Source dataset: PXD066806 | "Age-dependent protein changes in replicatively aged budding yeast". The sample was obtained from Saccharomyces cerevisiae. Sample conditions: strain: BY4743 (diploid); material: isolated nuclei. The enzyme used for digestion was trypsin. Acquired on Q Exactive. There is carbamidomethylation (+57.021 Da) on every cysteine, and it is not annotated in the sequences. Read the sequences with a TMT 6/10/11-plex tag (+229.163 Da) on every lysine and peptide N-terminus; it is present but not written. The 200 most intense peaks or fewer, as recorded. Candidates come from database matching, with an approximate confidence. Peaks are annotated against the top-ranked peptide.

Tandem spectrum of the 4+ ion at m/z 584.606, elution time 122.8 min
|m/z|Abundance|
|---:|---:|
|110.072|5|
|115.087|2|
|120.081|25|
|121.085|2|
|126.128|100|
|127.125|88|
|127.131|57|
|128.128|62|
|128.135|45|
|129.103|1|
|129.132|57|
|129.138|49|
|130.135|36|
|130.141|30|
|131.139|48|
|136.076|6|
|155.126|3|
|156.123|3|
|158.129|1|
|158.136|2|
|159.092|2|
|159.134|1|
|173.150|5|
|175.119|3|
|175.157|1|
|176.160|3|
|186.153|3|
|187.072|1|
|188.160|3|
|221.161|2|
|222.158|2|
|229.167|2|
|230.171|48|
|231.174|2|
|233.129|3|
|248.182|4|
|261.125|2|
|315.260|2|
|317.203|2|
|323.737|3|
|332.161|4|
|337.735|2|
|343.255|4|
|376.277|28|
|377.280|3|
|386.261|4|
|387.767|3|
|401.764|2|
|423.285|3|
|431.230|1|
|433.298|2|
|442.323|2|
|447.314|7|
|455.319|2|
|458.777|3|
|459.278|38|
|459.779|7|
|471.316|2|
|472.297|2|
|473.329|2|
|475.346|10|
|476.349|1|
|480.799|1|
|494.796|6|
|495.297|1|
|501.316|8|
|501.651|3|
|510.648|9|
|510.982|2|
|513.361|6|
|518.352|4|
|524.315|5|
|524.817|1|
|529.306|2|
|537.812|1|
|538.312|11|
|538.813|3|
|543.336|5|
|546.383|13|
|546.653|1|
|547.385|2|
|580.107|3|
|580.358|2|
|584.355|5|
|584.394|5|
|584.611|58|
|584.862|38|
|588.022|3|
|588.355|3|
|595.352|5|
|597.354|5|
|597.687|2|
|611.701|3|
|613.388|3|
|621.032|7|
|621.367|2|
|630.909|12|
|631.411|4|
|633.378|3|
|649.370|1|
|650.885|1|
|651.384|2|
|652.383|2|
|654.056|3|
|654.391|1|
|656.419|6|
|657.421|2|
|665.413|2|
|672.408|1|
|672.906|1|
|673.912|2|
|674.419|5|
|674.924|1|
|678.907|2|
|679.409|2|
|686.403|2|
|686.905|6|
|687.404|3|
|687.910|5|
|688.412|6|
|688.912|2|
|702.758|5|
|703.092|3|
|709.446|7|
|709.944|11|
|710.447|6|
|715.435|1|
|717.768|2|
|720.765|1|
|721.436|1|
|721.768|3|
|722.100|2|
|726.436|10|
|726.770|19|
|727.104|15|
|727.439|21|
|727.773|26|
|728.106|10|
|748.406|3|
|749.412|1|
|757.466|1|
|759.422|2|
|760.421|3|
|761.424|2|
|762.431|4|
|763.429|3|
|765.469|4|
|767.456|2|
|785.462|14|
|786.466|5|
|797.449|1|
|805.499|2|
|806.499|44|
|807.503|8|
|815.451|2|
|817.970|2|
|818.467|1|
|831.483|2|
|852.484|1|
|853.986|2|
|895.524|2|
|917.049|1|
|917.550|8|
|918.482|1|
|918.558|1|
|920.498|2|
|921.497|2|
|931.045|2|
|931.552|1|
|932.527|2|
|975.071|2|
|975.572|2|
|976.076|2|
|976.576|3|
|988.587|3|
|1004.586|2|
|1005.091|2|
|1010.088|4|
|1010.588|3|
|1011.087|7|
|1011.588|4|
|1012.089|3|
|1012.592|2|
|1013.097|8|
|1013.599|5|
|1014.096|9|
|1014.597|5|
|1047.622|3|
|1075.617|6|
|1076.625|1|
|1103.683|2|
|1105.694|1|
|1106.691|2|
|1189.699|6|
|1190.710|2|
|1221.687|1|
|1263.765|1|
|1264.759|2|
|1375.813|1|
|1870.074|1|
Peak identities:
126.128 reporter
127.125 reporter
127.131 reporter
128.128 reporter
128.135 reporter
129.132 reporter
129.138 reporter
130.135 reporter
130.141 reporter
131.139 reporter
136.076 imm(Y)
187.072 int DA
230.171 tag ion
231.174 tag ion 13C
233.129 int PY-CO
261.125 int PY
317.203 b1
332.161 int PYA
337.735 b2(2+)
376.277 y1
377.280 y1 13C
401.764 b3(2+)
431.230 int PYAV
455.319 int PK
459.278 b4(2+)
459.779 b4(2+) 13C
475.346 y2
476.349 y2 13C
494.796 b5(2+)
495.297 b5(2+) 13C
510.648 b8(3+)
510.982 b8(3+) 13C
529.306 b6-H2O(2+)
538.312 b6(2+)
538.813 b6(2+) 13C
546.383 y3
547.385 y3 13C
580.107 precursor-H2O(4+)
580.358 precursor-NH3(4+)
584.611 precursor(4+)
584.862 precursor(4+) 13C
597.354 b10(3+)
597.687 b10(3+) 13C
613.388 int ASPK
621.032 b11(3+)
621.367 b11(3+) 13C
630.909 y7(2+)
631.411 y7(2+) 13C
654.056 b12(3+)
654.391 b12(3+) 13C
665.413 y8-H2O(2+)
674.419 y8(2+)
674.924 y8(2+) 13C
709.446 y4
709.944 y9(2+)
710.447 y9(2+) 13C
715.435 int PKPY
765.469 b8(2+)
767.456 y10(2+)
806.499 y5
807.503 y5 13C
831.483 y11(2+)
895.524 b10(2+)
917.550 b4
918.558 b4 13C
931.045 b11(2+)
931.552 b11(2+) 13C
988.587 b5
1047.622 a6
1075.617 b6
1076.625 b6 13C
Assignment: SKQDASPKPYAVK (0.99)
Elemental formula: C95[13C]16H183N21[15N]4O28; Intensity explained: 68%; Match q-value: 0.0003; Precursor neutral mass: 2334.395 Da